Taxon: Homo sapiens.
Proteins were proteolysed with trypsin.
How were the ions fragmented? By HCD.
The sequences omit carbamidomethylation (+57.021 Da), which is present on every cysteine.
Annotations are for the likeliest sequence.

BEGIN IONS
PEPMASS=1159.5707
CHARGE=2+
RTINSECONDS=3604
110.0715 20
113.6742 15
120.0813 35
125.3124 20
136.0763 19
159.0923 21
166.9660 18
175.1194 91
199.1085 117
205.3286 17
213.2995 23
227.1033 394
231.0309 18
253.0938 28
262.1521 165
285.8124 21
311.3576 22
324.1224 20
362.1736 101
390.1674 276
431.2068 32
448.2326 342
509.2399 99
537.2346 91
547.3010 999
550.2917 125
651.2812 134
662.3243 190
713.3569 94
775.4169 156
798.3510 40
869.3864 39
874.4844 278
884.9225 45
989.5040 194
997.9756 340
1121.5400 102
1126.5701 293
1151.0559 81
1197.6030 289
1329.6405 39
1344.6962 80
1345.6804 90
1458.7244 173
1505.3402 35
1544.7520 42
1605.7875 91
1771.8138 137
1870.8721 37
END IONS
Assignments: 110.0715 (immonium H); 120.0813 (immonium F); 136.0763 (immonium Y); 159.0923 (immonium W); 175.1194 (y1); 199.1085 (int. PE-CO); 227.1033 (int. PE); 253.0938 (int. HD); 262.1521 (y2); 390.1674 (int. PEY); 431.2068 (y3-NH3); 448.2326 (y3); 537.2346 (int. PEYF); 547.3010 (y4); 550.2917 (b5); 651.2812 (int. PEYFN); 662.3243 (y5); 713.3569 (b6); 775.4169 (y6); 798.3510 (int. PEYFNF); 874.4844 (y7); 884.9225 (y14^2); 989.5040 (y8); 997.9756 (y16^2); 1121.5400 (b9); 1126.5701 (y9); 1151.0559 (p-NH3^2); 1197.6030 (y10); 1329.6405 (b11); 1344.6962 (y11); 1458.7244 (y12); 1605.7875 (y13); 1771.8138 (b15); 1870.8721 (b16)
Match: (-17.03)-QLVPEYFNFAHDVLDVWSR
Reliability: very strong, 99%
Next best: none found
Chemical formula: C110H152N26O30; Calculated mass: 2317.1168 Da; Matched intensity: 91%; Protein's organism: Homo sapiens; Precursor neutral mass: 2317.127 Da